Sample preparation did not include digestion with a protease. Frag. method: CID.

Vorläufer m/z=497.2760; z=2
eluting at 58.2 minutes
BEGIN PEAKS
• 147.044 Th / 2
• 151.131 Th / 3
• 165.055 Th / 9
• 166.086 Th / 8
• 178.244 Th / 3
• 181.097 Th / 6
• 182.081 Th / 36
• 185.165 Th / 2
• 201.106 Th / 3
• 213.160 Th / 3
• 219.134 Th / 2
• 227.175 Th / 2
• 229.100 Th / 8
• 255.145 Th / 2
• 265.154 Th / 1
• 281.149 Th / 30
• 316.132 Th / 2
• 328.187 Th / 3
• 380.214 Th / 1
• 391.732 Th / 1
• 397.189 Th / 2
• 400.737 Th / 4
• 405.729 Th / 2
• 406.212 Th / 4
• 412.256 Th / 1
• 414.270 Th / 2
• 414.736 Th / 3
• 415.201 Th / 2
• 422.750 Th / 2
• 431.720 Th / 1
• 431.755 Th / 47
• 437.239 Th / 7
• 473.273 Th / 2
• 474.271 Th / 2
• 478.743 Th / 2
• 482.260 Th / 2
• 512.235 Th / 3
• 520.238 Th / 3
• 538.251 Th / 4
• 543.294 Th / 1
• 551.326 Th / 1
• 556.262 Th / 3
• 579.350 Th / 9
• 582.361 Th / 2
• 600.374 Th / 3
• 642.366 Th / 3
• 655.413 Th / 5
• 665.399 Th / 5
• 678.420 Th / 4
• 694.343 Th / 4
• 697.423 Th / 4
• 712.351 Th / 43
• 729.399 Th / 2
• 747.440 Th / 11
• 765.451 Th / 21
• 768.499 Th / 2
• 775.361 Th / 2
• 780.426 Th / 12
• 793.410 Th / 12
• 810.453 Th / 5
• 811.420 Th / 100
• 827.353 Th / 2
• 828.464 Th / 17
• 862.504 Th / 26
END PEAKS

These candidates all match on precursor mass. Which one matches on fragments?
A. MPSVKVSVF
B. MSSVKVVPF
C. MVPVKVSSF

Selected: A, MPSVKVSVF. Matching b and y ions: 15 for A, 5 for B and 5 for C.

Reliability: 99%
Fragment ions:
| m/z | ion |
|---|---|
| 166.086 | y1 |
| 201.106 | a2 |
| 229.100 | b2 |
| 265.154 | y2 |
| 316.132 | b3 |
| 397.189 | b4-H2O |
| 405.729 | b8-H2O²⁺ |
| 412.256 | int. PSVK |
| 414.270 | int. SVKV |
| 414.736 | b8²⁺ |
| 415.201 | b4 |
| 422.750 | y8-H2O²⁺ |
| 431.755 | y8²⁺ |
| 543.294 | b5 |
| 579.350 | y5 |
| 642.366 | b6 |
| 678.420 | y6 |
| 729.399 | b7 |
| 747.440 | y7-H2O |
| 765.451 | y7 |
| 810.453 | b8-H2O |
| 828.464 | b8 |
| 862.504 | y8 |
Probably co-isolated: EPESLGVVY, 2+, precursor 496.75. Ions: y1 182.081, y2 281.149, y4 437.239, b5 556.262, b7 712.351, b8 811.420